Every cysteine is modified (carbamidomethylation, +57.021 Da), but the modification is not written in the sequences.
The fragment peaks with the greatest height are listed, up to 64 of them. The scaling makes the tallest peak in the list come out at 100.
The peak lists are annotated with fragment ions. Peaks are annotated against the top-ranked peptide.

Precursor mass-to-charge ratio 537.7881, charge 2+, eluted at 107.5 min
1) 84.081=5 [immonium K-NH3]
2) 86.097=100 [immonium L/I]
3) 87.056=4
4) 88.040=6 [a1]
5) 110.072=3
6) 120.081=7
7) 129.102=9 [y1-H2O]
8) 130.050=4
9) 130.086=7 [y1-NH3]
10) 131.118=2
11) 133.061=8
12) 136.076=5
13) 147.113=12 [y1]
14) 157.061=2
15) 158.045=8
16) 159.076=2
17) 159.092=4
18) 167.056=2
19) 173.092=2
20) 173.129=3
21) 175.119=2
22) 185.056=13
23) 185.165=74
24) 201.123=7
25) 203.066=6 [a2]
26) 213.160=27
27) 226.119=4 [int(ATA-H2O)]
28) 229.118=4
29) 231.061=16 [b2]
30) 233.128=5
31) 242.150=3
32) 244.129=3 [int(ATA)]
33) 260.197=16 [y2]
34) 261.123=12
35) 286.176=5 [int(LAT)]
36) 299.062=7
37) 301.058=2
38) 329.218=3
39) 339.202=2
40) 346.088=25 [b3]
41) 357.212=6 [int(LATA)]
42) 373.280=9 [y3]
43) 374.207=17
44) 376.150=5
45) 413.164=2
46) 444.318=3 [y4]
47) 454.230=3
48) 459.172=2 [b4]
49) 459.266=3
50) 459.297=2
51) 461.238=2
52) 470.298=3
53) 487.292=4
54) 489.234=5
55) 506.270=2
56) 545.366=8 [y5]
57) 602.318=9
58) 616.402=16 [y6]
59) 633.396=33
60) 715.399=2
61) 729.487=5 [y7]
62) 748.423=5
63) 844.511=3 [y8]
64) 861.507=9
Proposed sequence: N[Deamidated]DDLATAILK
Assignment confidence: 98%
Other candidates: -
Modified residues: deamidation on N1
Chemical formula: C46H79N11O18
Calculated monoisotopic mass: 1073.5605 Da
Intensity explained: 45%
Protein: Transitional endoplasmic reticulum ATPase (vcp, A0A8C4HW56)
Taxon: Dicentrarchus labrax
Neutral mass: 1073.562 Da
Stretches of unproven order: N1-D2

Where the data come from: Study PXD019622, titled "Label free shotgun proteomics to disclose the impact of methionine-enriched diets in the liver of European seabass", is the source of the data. The sample was obtained from Dicentrarchus labrax. Sample details: material: liver; time: 85 days of feeding. Digestion enzyme: trypsin. Source instrument: Q Exactive.